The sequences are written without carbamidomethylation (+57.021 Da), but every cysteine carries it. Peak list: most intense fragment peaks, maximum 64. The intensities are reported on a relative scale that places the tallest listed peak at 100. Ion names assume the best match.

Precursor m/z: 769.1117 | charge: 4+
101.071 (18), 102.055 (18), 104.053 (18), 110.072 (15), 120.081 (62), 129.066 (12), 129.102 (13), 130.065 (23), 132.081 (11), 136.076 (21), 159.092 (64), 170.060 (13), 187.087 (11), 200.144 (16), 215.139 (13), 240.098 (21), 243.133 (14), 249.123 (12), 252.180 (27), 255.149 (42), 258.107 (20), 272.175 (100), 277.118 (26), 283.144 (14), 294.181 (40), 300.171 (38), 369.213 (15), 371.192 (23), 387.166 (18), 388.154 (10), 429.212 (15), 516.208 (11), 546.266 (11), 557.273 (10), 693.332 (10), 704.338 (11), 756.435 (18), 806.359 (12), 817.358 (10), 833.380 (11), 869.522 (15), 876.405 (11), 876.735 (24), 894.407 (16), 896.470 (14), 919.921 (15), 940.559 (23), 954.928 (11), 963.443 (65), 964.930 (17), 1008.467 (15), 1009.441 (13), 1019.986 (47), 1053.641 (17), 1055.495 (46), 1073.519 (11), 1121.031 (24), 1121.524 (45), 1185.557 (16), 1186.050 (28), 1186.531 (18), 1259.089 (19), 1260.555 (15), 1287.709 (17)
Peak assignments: y2 +FK = 294.181 | y4 +HD = 546.266 | y5 +F = 693.332 | y7 +SN = 894.407 | y8 +D = 1009.441 | y13(2+) = 806.359 | y15(2+) +NI = 919.921 | y16(2+) +S = 963.443 | y17(2+) +L = 1019.986 | y18(2+) +A = 1055.495 | y19(2+) +M = 1121.031 | y20(2+) +E = 1185.557 | y21(2+) +F = 1259.089 | b2 +WL = 300.171 | b3 +E = 429.212 | b4 +Q = 557.273 | b5 +F = 704.338 | b6 +E = 833.380 | y1-H2O = 129.102 | y7-H2O = 876.405 | y16-NH3(2+) = 954.928 | a2 = 272.175 | int LE-CO = 215.139 | int EQ-H2O = 240.098 | int LE = 243.133 | int FE-CO = 249.123 | int EQ = 258.107 | int FE = 277.118 | int LEQ = 371.192 | immonium Q = 101.071 | immonium E = 102.055 | immonium M = 104.053 | immonium H = 110.072 | immonium F = 120.081 | immonium Y = 136.076 | immonium W = 159.092 | y19(2+) 13C = 1121.524 | y20(2+) 13C = 1186.050
Putative peptide: WLEQFEMALSNIRPDYADSNFHDFK, 99%
Monoisotopic mass: 3072.4076 Da | Precursor error: +3.3 ppm | Matched intensity: 69% | Cleavages seen: 15 of 24 | Neutral mass: 3072.418 Da | Residues the ladder does not order: W1-L2, N11-I12, R13-A17, S19-N20, H22-D23, F24-K25

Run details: Sampled organism(s): Homo sapiens. Experimental condition: extract: whole proteome; method: triplex SILAC (light/medium/heavy), basic reversed-phase fractionation, Q Exactive; silac mix: light DMSO, medium lenalidomide 1 uM, heavy lenalidomide 10 uM; fraction: 03. The proteins were cleaved with trypsin. Fragment ions were generated by HCD.